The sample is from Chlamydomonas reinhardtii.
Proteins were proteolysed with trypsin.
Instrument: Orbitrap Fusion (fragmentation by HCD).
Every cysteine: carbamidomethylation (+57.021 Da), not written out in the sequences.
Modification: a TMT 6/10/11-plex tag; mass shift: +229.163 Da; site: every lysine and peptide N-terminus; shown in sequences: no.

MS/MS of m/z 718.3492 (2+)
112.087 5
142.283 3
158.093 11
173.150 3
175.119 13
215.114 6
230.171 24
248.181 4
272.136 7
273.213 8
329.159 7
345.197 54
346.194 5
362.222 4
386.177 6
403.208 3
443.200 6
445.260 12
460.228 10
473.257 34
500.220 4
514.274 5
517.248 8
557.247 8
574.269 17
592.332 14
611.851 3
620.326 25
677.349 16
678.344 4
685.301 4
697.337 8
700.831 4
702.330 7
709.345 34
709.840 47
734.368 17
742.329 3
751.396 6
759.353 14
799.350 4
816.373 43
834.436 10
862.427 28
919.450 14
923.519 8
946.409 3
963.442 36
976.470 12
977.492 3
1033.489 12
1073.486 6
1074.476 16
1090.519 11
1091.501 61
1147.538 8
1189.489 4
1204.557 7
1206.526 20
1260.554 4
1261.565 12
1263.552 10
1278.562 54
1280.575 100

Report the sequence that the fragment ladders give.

Charge 2+ and m/z 718.3492 put the neutral mass of the precursor at 1434.684 Da.

Stepping through the y ions from the C-terminus, beginning from water plus a proton (19.018):
y1 175.119: +156.101 = R
y ion 403.208: +228.089 = a gap (could be M + P, or N + N, in either order)
y ion 460.228: +57.020 = G
y ion 517.248: +57.020 = G
y ion 574.269: +57.021 = G
y ion 702.330: +128.061 = Q
y ion 759.353: +57.023 = G
y ion 816.373: +57.020 = G
y ion 963.442: +147.069 = F
y ion 1091.501: +128.059 = Q
Last y -> MH+ (whole peptide): 344.19 = D with the terminal +229.16

b ladder from the N-terminus, baseline proton = 1.007:
b1 345.197: +344.190 = D with the terminal +229.16
b2 473.257: +128.060 = Q
b3 620.326: +147.069 = F
b4 677.349: +57.023 = G
b5 734.368: +57.019 = G
b6 862.427: +128.059 = Q
b7 919.450: +57.023 = G
b8 976.470: +57.020 = G
b9 1033.489: +57.019 = G
b10 1090.519: +57.030 = G
b11 1147.538: +57.019 = G
b12 1204.557: +57.019 = G
(MH+ - H2O) less the final b ion: 213.12 = a gap (could be G + R, or N + V, in either order)

Given the precursor mass, the b ion at 1204.557 and the y ion at 175.119 break bonds that are 57.02 apart: G

Peptide: DQFGGQGGGGGGGR | calculated mass: 1434.680 Da.

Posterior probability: 99%
Peak assignments: 1091.50 is y13; 345.20 is b1; 709.84 is prec-NH3^2; 816.37 is y11; 963.44 is y12; 473.26 is b2; 709.35 is prec-H2O^2; 862.43 is b6; 620.33 is b3; 230.17 is whole tag; 574.27 is y8; 734.37 is b5; 1074.48 is y13-NH3; 677.35 is b4; 592.33 is a3; 759.35 is y10; 919.45 is b7; 175.12 is y1; 976.47 is b8; 445.26 is a2; 1033.49 is b9; 1090.52 is b10; 158.09 is y1-NH3; 834.44 is a6; 460.23 is y6; 1147.54 is b11; 557.25 is y8-NH3; 517.25 is y7; 272.14 is y3-NH3; 1204.56 is b12; 329.16 is y4-NH3; 702.33 is y9; 1073.49 is b10-NH3; 386.18 is y5-NH3; 215.11 is y2-NH3; 443.20 is y6-NH3; 112.09 is immonium R-NH3; 500.22 is y7-NH3; 799.35 is y11-NH3; 685.30 is y9-NH3; 403.21 is y5; 742.33 is y10-NH3; 946.41 is y12-NH3